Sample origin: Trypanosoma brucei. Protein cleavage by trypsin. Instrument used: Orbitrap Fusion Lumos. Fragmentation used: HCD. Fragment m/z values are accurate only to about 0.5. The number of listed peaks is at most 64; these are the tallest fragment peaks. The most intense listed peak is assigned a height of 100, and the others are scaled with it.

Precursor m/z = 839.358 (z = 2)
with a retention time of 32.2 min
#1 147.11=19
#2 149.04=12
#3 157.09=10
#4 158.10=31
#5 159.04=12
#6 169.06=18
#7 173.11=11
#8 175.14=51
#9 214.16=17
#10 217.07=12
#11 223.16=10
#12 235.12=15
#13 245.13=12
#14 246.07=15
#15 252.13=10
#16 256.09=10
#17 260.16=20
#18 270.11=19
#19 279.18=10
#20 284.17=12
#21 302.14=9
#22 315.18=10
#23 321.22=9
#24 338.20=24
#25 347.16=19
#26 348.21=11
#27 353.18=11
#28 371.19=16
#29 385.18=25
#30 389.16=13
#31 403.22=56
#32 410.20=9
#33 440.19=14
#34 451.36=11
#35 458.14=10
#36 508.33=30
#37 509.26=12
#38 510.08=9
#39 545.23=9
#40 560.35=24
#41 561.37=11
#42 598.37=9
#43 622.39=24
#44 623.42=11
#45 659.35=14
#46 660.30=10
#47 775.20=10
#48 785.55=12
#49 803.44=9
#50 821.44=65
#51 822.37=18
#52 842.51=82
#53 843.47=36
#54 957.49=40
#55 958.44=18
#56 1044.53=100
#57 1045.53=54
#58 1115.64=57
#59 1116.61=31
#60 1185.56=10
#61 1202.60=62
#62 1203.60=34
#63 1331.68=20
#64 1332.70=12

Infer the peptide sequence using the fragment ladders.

Taking the precursor at m/z 839.358 with its charge of 2+, we get a neutral mass of 1676.701 Da.

In the y series, reading runs from the C-terminus and begins at water plus a proton (19.018):
y2 338.20: +319.18 = a gap, perhaps R + Y
y3 451.36: +113.16 = L/I
y4 508.33: +56.97 = G
y5 622.39: +114.06 = N
y6 785.55: +163.16 = Y
y7 842.51: +56.96 = G
y8 957.49: +114.98 = D
y9 1044.53: +87.04 = S
y10 1115.64: +71.11 = A
y11 1202.60: +86.96 = S
y12 1331.68: +129.08 = E
Difference between MH+ and the last y ion: 346.03 = a gap, perhaps C(+57.02) + W

So far the sequence reads [346.03 Da]ESASDGYNGL[319.18 Da], with masses in place of the unread parts. Leu and Ile weigh the same, so both are written L.

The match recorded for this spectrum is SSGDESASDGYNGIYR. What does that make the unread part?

346.03 = SSGD (calculated 346.112)
319.18 = YR (calculated 319.164)
Calculated mass 1676.691 Da; observed 1676.701 Da.

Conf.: near certain
Ion assignments:
m/z 147.11: a2
m/z 157.09: b2-H2O
m/z 175.14: y1 or b2
m/z 214.16: b3-H2O
m/z 321.22: y2-NH3
m/z 338.20: y2
m/z 347.16: b4
m/z 451.36: y3
m/z 458.14: b5-H2O
m/z 508.33: y4
m/z 509.26: y4 isotope
m/z 545.23: b6-H2O
m/z 622.39: y5
m/z 623.42: y5 isotope
m/z 785.55: y6
m/z 842.51: y7
m/z 843.47: y7 isotope
m/z 957.49: y8
m/z 958.44: y8 isotope
m/z 1044.53: y9
m/z 1045.53: y9 isotope
m/z 1115.64: y10
m/z 1116.61: y10 isotope
m/z 1185.56: y11-NH3
m/z 1202.60: y11
m/z 1203.60: y11 isotope
m/z 1331.68: y12
m/z 1332.70: y12 isotope